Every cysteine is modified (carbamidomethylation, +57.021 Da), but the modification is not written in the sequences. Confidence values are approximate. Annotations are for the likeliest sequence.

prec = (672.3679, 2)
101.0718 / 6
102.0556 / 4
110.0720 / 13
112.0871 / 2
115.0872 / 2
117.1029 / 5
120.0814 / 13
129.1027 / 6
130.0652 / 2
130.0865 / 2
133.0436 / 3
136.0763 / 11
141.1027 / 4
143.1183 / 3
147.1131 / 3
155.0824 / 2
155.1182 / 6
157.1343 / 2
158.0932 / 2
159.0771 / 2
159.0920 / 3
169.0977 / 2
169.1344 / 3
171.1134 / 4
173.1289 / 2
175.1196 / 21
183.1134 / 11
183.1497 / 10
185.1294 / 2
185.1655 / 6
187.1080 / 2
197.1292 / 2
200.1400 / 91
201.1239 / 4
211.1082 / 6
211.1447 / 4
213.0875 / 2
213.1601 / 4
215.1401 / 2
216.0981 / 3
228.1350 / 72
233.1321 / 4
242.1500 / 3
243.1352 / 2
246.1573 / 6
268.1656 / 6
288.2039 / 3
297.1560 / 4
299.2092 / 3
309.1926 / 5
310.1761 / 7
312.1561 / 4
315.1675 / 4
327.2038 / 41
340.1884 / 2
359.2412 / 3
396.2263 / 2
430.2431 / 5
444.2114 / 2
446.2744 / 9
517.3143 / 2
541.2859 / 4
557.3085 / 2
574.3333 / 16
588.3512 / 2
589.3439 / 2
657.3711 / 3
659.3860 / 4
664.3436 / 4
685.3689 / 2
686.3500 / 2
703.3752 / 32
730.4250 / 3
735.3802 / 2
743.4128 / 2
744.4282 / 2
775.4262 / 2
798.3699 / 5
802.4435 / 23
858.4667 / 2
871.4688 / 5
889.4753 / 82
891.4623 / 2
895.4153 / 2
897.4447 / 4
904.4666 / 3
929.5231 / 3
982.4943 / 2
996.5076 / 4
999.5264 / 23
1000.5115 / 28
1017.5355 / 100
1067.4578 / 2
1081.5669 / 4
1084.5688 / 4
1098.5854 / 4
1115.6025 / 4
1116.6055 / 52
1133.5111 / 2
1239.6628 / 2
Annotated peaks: 175.1196 is y1+, 246.1573 is y2+, 359.2412 is y3+, 446.2744 is y4+, 574.3333 is y5+, 703.3752 is y6+, 802.4435 is y7+, 889.4753 is y8+, 1017.5355 is y9+, 1116.6055 is y10+, 228.1350 is b2+, 327.2038 is b3+, 1098.5854 is b10+, 158.0932 is y1-NH3+, 557.3085 is y5-NH3+, 685.3689 is y6-H2O+, 686.3500 is y6-NH3+, 871.4688 is y8-H2O+, 999.5264 is y9-H2O+, 1000.5115 is y9-NH3+, 211.1082 is b2-NH3+, 309.1926 is b3-H2O+, 310.1761 is b3-NH3+, 200.1400 is a2+, 299.2092 is a3+, 157.1343 is int. LA-CO, 169.0977 is int. SV-H2O, 173.1289 is int. SL-CO, 183.1134 is int. SL-H2O, 185.1294 is int. LA, 185.1655 is int. LV-CO, 187.1080 is int. SV, 201.1239 is int. SL, 213.1601 is int. LV, 216.0981 is int. QS, 297.1560 is int. VQS-H2O, 315.1675 is int. VQS, 444.2114 is int. QSVE, 101.0718 is imm(Q), 102.0556 is imm(E), 112.0871 is imm(R-NH3)
What it could be:
1) NLVQSVEQSLAR, confident
Elemental formula: C56H98N18O20 | Monoisotopic mass: 1342.7205 Da | Error: +0.6 ppm | Bond coverage: 10 of 11 | From protein: L-glyceraldehyde 3-phosphate reductase (gpr1, A0ABY3YXR3) | Organism: Streptomyces rimosus

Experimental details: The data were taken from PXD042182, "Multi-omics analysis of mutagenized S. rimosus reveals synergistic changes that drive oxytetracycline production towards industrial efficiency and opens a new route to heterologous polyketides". This sample is of Streptomyces rimosus subsp. rimosus origin. Conditions of this sample: material: cells. Protein cleavage by trypsin. Measured on Q Exactive HF. The software merged each recognised isotope cluster into one peak at charge 1.